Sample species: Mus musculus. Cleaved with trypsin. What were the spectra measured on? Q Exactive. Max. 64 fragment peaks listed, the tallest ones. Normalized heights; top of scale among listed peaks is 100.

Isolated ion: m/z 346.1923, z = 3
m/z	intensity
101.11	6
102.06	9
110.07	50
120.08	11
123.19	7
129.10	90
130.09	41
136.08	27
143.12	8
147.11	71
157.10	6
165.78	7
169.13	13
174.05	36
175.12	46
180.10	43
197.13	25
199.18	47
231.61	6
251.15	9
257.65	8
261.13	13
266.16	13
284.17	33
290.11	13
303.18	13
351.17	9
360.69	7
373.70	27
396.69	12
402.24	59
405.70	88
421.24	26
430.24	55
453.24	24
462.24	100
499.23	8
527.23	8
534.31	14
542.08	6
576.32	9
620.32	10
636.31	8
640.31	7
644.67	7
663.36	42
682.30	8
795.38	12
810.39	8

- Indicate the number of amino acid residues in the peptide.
  Residue count: 8.

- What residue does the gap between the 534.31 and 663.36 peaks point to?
  A residue mass of 129.04, that of glutamate (E), matches the observed gap of 129.05.

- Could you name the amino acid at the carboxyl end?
  Lysine (K).

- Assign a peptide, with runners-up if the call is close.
  ILM(+15.99)EHIHK (99%)

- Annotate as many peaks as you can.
  - 101.11: Imm-K
- 102.06: Imm-E
- 110.07: Imm-H
- 129.10: y1-H2O
- 130.09: y1-NH3
- 147.11: y1
- 199.18: a2
- 251.15: HI internal
- 261.13: LM(+15.99) internal
- 266.16: y2-H2O
- 284.17: y2
- 373.70: y6-CH4SO 2+
- 396.69: y6-H2O 2+
- 405.70: y6 2+
- 430.24: y7-CH4SO 2+
- 453.24: y7-H2O 2+
- 462.24: y7 2+
- 527.23: LM(+15.99)EH internal
- 534.31: y4
- 576.32: b5-CH4SO
- 640.31: b5
- 663.36: y5
- 810.39: y6

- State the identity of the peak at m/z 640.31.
  m/z: 640.31 | Ion: b5 | Description: the first 5 residues (ILMEH), charge 1+

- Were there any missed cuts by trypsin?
  No site was missed.

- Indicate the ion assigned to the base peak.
  The ion observed at m/z 462.24 is y7 2+. It represents the last 7 residues (LMEHIHK), charge 2+.

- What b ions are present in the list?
  b5.